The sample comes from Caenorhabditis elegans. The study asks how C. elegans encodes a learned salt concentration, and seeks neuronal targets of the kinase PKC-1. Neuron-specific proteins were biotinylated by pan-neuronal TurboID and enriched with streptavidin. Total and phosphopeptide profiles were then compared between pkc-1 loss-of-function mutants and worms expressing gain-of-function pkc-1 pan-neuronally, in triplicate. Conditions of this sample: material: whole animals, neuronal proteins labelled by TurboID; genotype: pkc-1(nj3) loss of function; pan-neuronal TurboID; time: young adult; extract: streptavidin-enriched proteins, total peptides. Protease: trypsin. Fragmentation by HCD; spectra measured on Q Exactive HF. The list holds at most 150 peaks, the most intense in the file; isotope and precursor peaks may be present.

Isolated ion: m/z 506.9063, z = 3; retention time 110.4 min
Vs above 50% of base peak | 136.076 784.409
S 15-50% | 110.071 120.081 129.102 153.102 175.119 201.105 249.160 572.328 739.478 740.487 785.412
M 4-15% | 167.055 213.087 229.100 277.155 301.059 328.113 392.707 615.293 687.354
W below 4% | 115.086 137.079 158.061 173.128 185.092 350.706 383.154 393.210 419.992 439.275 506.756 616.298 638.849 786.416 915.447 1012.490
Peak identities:
mz,ion
110.07,immonium H
120.08,immonium F
136.08,immonium Y
137.08,immonium Y M+1
175.12,y1
185.09,int(DP-CO)
201.11,int(PM-CO)
213.09,int(DP)
229.10,int(PM)
249.16,a2
277.16,b2
328.11,int(DDP)
392.71,y6^2+
393.21,y6^2+ M+1
572.33,y4
687.35,y5
784.41,y6
785.41,y6 M+1
786.42,y6 M+2
915.45,y7
1012.49,y8
Top hit: YLDDPMPDFHLR, 0.99
Modifications: none | Elemental formula: C69H99N17O20S | Precursor mass error: -0.2 ppm | Explained intensity: 77% | Bonds covered: 7 of 11 | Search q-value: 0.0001 | Observed mass: 1517.697 Da